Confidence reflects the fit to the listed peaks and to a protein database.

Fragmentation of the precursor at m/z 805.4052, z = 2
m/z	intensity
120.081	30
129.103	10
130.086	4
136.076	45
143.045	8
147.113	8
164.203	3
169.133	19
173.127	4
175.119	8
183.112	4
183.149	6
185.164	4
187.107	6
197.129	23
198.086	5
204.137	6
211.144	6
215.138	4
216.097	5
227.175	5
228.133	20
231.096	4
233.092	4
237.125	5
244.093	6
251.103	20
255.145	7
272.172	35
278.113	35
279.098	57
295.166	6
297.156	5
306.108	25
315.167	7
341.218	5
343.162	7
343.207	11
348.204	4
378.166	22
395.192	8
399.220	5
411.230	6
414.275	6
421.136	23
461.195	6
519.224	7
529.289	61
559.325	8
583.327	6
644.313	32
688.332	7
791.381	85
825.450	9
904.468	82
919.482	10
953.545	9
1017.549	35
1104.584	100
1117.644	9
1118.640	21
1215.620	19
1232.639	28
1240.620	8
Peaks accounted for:
175.119: y1 +R
272.172: y2 +P
343.207: y3 +A
529.289: y4 +W
644.313: y5 +D
791.381: y6 +F
904.468: y7 +L
1017.549: y8 +L
1104.584: y9 +S
1232.639: y10 +Q
279.098: b2 +YD
378.166: b3 +V
255.145: y2-NH3
1215.620: y10-NH3
688.332: b6-H2O
251.103: a2
198.086: internal QS-H2O
216.097: internal QS
227.175: internal LL
228.133: internal VQ
297.156: internal VQS-H2O
315.167: internal VQS
343.162: internal DVQ
120.081: imm(F)
136.076: imm(Y)
Match: YDVQSLLFDWAPR
Reliability: 0.99
Modified residues: none | Molecular formula: C76H108N18O21 | Mass error: +1.4 ppm | Protein: Signal-induced proliferation-associated protein 1 (SIPA1, Q96FS4) | Position in protein: 119-131 | Protein's organism: Homo sapiens | Order not fixed by the main ion series: Y1-D2

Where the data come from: The sample was taken from Homo sapiens. Sample conditions: run type: fraction series; strain: Hep3B; material: cells; health: hepatocellular carcinoma; method: Q Exactive, data-dependent LC-MS/MS; fraction: fraction 17. The data were collected using HCD fragmentation.